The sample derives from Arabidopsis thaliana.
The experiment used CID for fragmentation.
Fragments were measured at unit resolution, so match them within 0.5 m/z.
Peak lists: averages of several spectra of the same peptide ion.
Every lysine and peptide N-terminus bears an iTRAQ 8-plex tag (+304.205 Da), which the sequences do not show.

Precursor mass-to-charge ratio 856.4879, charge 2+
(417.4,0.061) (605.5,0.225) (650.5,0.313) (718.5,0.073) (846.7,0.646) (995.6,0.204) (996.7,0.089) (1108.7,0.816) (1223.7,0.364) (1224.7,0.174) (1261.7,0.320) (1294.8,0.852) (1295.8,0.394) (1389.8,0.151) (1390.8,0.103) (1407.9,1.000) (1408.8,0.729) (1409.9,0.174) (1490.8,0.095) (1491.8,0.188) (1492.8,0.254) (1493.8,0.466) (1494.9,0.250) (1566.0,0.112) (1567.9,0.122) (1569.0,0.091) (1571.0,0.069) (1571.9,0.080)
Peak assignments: 650.5: y3; 995.6: y6; 1108.7: y7; 1223.7: y8; 1294.8: y9; 846.7: b5; 1261.7: b9; 996.7: y6 isotope; 1224.7: y8 isotope; 1295.8: y9 isotope
Interpretation: IADLESEAQK
Confidence: 99%
Also possible: -
Modified residues: only the fixed ones
Elemental formula: C60[13C]14H126N18[15N]2O25
Monoisotopic mass: 1710.9613 Da
Protein match: Alpha-glucan water dikinase 1, chloroplastic (GWD1, Q9SAC6)
Residues whose order the peaks leave open: S6-E7, A8-Q9